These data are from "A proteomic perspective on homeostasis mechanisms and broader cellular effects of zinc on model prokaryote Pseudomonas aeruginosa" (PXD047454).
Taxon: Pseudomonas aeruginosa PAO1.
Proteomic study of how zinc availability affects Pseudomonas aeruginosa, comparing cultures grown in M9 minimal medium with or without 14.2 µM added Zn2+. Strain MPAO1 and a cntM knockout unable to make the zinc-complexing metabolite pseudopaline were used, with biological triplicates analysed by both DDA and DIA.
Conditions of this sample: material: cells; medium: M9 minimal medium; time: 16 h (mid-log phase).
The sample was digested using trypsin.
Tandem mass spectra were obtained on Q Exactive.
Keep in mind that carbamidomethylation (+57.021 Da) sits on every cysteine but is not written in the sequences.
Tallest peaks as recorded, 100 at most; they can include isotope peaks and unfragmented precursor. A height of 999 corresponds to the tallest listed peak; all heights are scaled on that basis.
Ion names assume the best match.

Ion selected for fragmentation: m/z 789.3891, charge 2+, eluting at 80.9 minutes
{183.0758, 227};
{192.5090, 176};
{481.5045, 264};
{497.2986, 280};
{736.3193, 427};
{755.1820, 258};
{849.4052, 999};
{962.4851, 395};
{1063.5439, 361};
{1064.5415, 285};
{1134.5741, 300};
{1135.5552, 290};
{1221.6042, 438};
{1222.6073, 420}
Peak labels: [(736.32, "y7"), (849.41, "y8 +I"), (962.49, "y9 +I"), (1063.54, "y10 +T"), (1134.57, "y11 +A"), (1221.60, "y12 +S"), (183.08, "b2-H2O"), (1064.54, "y10 iso1"), (1222.61, "y12 iso1")]
Putative IDs:
* EAGVSATIITDNSGSR (fairly confident, 90%)
Modifications: none | Monoisotopic mass: 1576.7693 Da | Intensity explained: 75% | Bonds covered: 6 of 15 | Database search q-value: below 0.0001 | Precursor neutral mass: 1576.764 Da | Stretches of unproven order: E1-V4, T10-R16